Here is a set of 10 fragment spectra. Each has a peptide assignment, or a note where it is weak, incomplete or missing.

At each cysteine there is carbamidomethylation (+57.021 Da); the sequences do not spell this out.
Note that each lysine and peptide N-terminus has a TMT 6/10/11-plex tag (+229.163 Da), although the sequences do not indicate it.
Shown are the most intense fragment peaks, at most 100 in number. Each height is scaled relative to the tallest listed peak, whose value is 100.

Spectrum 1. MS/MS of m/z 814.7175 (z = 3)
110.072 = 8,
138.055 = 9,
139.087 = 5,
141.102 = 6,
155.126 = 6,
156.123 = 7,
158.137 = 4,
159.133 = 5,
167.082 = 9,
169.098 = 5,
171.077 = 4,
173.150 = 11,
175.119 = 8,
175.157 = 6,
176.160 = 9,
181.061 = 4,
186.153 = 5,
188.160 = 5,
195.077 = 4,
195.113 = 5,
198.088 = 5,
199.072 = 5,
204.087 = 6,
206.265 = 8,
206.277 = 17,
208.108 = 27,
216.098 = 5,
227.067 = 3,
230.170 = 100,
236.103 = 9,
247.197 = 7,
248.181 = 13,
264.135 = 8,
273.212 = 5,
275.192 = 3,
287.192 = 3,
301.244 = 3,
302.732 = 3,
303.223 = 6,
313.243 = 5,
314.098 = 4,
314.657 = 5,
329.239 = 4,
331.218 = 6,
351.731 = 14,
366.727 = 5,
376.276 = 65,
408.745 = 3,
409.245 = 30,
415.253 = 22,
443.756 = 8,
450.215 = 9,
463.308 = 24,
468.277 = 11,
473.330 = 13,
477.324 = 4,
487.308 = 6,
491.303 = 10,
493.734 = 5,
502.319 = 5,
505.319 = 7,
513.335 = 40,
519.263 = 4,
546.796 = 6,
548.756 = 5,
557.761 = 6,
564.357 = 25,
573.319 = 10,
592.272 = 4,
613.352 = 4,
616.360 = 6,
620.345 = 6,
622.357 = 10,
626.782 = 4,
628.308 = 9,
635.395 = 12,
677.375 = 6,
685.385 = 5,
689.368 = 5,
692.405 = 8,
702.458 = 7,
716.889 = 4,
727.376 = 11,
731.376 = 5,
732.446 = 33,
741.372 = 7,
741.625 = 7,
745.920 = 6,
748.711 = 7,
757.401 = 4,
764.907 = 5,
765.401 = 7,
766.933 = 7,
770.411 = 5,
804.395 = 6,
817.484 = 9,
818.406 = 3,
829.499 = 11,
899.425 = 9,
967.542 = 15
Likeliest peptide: THCVGDSQSSASS(ph)PPATSK
Certainty: 0.45
Alternatives: THCVGDSQS(ph)SASSPPATSK (confidence 0.25); THCVGDSQSS(ph)ASSPPATSK (confidence 0.10); THCVGDSQSSAS(ph)SPPATSK (confidence 0.10)
Positional isomers that this scan does not fully resolve.
Assignments, taking the likeliest candidate: 376.276: y1, 463.308: y2, 564.357: y3, 635.395: y4, 732.446: y5, 366.727: y5^2, 829.499: y6, 415.253: y6^2, 331.218: b1, 468.277: b2, 628.308: b3, 314.657: b3^2, 727.376: b4, 899.425: b6, 450.215: b6^2, 493.734: b7^2, 557.761: b8^2, 548.756: b8-H2O^2, 592.272: b9-H2O^2, 303.223: a1, 110.072: Imm-H, 230.170: cleaved tag

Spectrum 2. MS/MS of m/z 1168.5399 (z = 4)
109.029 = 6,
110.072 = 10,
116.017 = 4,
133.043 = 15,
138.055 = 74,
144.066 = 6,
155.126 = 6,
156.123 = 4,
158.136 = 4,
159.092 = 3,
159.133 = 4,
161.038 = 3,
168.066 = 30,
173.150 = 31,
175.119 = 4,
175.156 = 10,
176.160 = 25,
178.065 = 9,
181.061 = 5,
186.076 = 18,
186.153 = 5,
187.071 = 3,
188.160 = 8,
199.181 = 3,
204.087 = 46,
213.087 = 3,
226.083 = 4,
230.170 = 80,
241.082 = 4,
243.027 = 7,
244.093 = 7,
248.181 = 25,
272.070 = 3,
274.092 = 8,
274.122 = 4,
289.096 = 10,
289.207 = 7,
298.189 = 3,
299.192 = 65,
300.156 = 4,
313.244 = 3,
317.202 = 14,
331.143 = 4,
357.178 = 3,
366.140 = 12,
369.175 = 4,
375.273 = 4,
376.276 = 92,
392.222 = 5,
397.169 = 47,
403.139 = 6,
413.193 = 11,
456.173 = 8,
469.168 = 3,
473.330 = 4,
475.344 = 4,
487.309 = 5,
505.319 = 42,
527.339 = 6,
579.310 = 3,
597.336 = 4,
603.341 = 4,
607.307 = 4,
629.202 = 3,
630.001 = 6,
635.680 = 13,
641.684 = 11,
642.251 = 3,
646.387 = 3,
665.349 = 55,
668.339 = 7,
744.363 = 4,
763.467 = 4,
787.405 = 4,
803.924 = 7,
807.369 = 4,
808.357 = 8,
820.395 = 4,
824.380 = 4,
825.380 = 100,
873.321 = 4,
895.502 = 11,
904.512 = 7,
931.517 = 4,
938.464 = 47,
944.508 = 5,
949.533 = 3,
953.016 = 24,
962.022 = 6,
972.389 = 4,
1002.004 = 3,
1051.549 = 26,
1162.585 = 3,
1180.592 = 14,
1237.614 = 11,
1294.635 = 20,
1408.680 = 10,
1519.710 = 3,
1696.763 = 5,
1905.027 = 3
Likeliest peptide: no peptide assigned

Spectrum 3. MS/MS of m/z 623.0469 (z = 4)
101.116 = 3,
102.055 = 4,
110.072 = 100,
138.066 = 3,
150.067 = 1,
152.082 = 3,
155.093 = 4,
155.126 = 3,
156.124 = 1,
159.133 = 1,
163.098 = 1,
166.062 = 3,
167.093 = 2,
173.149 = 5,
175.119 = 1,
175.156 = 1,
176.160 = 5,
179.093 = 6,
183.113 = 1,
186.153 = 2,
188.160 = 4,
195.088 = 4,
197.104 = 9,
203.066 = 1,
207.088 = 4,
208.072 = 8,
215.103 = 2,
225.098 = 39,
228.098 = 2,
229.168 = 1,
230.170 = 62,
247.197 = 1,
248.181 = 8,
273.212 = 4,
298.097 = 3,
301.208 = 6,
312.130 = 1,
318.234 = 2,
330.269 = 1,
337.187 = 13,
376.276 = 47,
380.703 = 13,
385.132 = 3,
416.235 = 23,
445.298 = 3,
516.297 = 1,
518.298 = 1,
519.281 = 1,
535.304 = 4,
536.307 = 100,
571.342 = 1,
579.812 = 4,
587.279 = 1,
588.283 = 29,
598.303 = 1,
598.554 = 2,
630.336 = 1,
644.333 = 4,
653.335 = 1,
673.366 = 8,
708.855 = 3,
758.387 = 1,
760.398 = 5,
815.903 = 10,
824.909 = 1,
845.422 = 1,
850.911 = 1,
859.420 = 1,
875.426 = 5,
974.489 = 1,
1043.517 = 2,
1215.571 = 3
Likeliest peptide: unidentified

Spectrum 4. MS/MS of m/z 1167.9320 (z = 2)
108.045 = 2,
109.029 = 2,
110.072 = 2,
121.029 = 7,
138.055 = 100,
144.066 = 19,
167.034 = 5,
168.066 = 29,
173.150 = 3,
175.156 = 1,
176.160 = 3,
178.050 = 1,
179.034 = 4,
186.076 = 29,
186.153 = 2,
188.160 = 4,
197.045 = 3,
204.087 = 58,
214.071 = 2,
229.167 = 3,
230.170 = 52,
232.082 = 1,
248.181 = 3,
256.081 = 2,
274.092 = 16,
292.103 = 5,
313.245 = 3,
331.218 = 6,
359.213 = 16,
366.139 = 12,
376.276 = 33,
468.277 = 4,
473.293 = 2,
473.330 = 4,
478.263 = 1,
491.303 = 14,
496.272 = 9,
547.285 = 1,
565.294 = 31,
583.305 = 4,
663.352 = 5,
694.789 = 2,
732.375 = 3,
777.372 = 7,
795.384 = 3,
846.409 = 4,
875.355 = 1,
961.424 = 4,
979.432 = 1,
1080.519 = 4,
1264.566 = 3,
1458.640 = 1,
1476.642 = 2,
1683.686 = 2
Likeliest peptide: EHS(ph)PDS(ph)DAYNS(ph)GDDK
Certainty: 0.75
Alternatives: EHSPDS(ph)DAY(ph)NS(ph)GDDK (confidence 0.15); EHS(ph)PDSDAY(ph)NS(ph)GDDK (confidence 0.05)
Positional isomers that this scan does not fully resolve.
Assignments, taking the likeliest candidate: 376.276: y1, 491.303: y2, 663.352: y4, 359.213: b1, 496.272: b2, 875.355: b5, 473.293: y2-H2O, 732.375: y5-H3PO4, 846.409: y6-H3PO4, 1080.519: y8-H3PO4, 478.263: b2-H2O, 565.294: b3-H3PO4, 777.372: b5-H3PO4, 331.218: a1, 468.277: a2, 110.072: Imm-H, 230.170: cleaved tag

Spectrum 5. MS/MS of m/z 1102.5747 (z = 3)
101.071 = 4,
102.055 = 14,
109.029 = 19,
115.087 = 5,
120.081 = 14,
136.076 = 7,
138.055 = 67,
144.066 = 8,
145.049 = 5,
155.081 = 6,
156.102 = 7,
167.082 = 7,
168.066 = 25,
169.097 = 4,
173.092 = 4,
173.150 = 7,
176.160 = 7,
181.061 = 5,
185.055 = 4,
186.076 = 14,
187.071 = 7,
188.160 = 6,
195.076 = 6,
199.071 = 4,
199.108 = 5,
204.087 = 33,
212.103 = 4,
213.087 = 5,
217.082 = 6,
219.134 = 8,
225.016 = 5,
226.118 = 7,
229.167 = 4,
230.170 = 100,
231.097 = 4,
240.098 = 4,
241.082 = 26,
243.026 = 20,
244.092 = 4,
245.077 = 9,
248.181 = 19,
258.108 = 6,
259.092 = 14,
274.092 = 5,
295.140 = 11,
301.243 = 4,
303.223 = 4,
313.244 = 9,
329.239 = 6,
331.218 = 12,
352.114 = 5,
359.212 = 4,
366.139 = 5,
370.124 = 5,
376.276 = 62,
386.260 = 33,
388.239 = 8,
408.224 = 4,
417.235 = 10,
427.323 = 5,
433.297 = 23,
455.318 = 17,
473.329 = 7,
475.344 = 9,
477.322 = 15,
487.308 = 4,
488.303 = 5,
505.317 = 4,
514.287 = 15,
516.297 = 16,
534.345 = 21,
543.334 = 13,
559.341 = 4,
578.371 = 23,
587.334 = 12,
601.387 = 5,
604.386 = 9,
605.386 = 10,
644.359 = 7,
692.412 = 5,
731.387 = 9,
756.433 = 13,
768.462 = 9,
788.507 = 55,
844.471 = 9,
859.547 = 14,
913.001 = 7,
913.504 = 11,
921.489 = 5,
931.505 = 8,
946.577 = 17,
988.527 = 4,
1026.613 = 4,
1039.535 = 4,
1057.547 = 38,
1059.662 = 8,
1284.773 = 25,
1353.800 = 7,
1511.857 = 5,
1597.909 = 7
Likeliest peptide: unassigned

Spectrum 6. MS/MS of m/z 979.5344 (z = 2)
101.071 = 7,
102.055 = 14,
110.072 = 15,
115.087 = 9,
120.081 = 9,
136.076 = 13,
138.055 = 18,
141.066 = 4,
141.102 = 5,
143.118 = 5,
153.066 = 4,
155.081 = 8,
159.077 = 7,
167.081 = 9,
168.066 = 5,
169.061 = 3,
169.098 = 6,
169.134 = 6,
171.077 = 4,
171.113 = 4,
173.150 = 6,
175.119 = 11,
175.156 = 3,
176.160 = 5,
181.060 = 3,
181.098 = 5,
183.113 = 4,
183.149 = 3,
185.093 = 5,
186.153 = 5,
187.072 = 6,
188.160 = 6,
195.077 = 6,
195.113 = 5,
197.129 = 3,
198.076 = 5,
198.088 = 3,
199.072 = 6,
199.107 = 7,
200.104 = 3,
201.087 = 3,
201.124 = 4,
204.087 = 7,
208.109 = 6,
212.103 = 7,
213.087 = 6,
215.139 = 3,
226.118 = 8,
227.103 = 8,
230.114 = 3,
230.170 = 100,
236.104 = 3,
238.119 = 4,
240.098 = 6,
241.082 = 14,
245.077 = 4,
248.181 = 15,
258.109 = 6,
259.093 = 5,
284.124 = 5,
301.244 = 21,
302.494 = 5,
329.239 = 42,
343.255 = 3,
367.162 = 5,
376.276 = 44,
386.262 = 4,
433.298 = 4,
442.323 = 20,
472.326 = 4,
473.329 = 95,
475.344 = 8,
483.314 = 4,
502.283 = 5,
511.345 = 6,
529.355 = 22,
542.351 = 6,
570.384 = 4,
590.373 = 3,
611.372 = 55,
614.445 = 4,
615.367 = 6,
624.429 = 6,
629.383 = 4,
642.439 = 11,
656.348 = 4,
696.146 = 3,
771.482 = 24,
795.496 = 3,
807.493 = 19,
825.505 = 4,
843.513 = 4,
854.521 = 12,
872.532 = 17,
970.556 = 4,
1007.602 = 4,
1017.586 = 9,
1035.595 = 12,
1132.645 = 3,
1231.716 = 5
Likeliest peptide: VLSLETYPVSS(ph)PK
Certainty: 0.90
Alternatives: VLSLETYPVS(ph)SPK (confidence 0.05)
Positional isomers that this scan does not fully resolve.
Assignments, taking the likeliest candidate: 376.276: y1, 473.329: y2, 329.239: b1, 442.323: b2, 529.355: b3, 642.439: b4, 771.482: b5, 872.532: b6, 1035.595: b7, 1132.645: b8, 1231.716: b9, 542.351: y3-H3PO4, 629.383: y4-H3PO4, 825.505: y6-H3PO4, 511.345: b3-H2O, 624.429: b4-H2O, 854.521: b6-H2O, 1017.586: b7-H2O, 301.244: a1, 614.445: a4, 1007.602: a7, 102.055: Imm-E, 136.076: Imm-Y, 230.170: cleaved tag

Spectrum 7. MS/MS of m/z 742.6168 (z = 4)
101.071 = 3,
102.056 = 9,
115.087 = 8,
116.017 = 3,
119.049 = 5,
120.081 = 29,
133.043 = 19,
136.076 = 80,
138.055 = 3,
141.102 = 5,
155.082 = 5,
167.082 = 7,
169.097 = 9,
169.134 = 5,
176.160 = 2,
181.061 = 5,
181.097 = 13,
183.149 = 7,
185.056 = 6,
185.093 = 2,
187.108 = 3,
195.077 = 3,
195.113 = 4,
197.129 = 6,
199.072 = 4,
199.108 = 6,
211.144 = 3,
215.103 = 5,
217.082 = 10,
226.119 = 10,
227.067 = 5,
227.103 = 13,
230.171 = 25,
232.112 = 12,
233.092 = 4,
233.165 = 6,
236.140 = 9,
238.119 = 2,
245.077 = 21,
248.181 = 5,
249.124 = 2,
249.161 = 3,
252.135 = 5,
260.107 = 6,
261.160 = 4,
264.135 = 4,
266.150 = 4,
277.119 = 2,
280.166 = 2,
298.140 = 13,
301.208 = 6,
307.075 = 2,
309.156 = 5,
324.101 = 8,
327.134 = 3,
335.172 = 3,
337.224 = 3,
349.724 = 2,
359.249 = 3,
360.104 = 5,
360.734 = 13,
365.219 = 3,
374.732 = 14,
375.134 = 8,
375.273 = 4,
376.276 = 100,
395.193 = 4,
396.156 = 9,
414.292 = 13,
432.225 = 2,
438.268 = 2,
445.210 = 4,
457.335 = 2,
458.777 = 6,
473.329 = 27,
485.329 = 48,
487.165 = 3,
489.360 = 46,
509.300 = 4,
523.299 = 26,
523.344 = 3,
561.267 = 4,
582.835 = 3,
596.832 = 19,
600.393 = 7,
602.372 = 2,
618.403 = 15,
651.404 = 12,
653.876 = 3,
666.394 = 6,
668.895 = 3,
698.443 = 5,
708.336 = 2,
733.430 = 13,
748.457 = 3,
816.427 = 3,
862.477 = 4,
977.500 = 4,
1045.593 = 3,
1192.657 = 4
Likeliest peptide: no confident match

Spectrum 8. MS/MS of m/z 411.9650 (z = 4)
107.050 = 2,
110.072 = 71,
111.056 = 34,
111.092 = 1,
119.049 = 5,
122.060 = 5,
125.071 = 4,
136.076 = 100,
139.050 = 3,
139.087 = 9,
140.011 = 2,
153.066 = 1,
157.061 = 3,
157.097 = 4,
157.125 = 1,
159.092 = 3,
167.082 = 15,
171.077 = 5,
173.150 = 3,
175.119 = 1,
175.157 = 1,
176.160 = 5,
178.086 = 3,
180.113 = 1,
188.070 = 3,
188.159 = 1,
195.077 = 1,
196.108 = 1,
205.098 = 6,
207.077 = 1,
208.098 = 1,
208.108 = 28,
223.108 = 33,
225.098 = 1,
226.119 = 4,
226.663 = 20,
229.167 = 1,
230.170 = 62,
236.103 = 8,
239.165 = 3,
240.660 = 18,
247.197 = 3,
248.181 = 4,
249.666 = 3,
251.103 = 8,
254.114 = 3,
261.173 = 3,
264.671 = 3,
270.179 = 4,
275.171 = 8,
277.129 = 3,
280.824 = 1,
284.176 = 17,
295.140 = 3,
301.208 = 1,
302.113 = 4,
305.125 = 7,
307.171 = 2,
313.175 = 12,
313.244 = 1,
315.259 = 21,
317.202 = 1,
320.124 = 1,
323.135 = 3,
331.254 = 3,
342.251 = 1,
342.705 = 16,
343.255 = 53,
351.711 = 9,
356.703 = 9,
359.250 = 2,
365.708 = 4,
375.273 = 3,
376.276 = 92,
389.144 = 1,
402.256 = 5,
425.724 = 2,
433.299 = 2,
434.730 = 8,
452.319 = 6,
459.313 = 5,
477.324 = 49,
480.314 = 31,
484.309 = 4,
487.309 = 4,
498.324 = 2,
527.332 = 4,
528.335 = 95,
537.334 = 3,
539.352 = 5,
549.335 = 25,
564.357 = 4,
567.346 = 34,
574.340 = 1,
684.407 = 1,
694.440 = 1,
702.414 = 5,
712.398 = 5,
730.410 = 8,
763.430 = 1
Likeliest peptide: LHSYSS(ph)PSTK
Certainty: 0.70
Alternatives: LHSYS(ph)SPSTK (confidence 0.25)
Positional isomers that this scan does not fully resolve.
Assignments, taking the likeliest candidate: 376.276: y1, 477.324: y2, 239.165: y2^2, 564.357: y3, 343.255: b1, 480.314: b2, 240.660: b2^2, 567.346: b3, 284.176: b3^2, 730.410: b4, 365.708: b4^2, 359.250: y1-NH3, 459.313: y2-H2O, 549.335: b3-H2O, 275.171: b3-H2O^2, 712.398: b4-H2O, 356.703: b4-H2O^2, 315.259: a1, 452.319: a2, 539.352: a3, 702.414: a4, 223.108: int(SY-CO), 225.098: int(HS), 251.103: int(SY), 110.072: Imm-H, 136.076: Imm-Y, 230.170: cleaved tag

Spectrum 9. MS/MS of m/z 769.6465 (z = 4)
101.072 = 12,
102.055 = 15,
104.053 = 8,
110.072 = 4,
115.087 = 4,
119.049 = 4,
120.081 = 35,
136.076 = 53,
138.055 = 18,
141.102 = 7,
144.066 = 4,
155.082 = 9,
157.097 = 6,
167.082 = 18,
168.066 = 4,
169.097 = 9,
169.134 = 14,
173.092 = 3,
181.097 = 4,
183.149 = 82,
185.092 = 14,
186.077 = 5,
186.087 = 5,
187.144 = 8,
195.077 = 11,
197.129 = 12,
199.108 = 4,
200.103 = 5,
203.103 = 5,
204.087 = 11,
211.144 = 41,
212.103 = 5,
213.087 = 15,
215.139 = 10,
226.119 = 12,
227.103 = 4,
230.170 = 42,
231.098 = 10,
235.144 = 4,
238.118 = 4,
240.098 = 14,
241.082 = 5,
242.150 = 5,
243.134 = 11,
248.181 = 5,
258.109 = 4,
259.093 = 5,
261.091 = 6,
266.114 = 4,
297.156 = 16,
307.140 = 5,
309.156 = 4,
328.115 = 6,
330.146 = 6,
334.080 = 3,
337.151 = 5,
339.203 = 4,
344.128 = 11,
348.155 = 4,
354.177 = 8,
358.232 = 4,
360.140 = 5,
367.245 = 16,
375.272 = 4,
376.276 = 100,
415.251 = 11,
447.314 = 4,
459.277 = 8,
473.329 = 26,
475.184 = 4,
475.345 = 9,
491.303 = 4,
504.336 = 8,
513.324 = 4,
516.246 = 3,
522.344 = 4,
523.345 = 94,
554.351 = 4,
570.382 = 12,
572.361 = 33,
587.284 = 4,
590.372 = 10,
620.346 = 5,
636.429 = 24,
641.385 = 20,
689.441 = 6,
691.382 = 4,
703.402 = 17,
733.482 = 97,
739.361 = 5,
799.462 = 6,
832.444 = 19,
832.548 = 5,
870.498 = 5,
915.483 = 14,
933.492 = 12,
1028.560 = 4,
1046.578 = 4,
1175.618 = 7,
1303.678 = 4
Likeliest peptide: no peptide assigned

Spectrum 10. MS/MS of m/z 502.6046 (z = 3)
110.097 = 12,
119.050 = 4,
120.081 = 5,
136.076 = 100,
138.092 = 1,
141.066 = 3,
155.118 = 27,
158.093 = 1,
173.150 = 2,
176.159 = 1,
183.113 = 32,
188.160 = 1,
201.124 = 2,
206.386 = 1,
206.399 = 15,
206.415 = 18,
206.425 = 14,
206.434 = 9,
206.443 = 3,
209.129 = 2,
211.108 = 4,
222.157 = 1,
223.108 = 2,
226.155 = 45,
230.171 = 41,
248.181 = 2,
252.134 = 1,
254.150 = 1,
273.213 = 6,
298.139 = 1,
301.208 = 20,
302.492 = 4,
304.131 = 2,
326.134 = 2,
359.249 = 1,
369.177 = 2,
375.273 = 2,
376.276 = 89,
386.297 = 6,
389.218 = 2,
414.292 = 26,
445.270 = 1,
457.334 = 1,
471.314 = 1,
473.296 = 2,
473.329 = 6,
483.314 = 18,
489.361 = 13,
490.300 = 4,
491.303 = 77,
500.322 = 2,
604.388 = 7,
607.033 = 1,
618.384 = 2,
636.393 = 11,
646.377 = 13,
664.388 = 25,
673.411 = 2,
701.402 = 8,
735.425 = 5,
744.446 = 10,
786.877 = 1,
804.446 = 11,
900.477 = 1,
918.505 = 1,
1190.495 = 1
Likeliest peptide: ALSYAS(ph)LDK
Certainty: 0.99
Assignments: 376.276: y1, 491.303: y2, 604.388: y3, 301.208: b1, 414.292: b2, 664.388: b4, 735.425: b5, 359.249: y1-NH3, 473.296: y2-H2O, 673.411: y4-H3PO4, 744.446: y5-H3PO4, 483.314: b3-H2O, 646.377: b4-H2O, 804.446: b6-H3PO4, 273.213: a1, 386.297: a2, 473.329: a3, 636.393: a4, 183.113: int(LS-H2O), 201.124: int(LS), 136.076: Imm-Y, 230.171: cleaved tag

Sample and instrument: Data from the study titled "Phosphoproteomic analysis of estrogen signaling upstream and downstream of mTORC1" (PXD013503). Sample: Homo sapiens. MS/MS acquired on Q Exactive.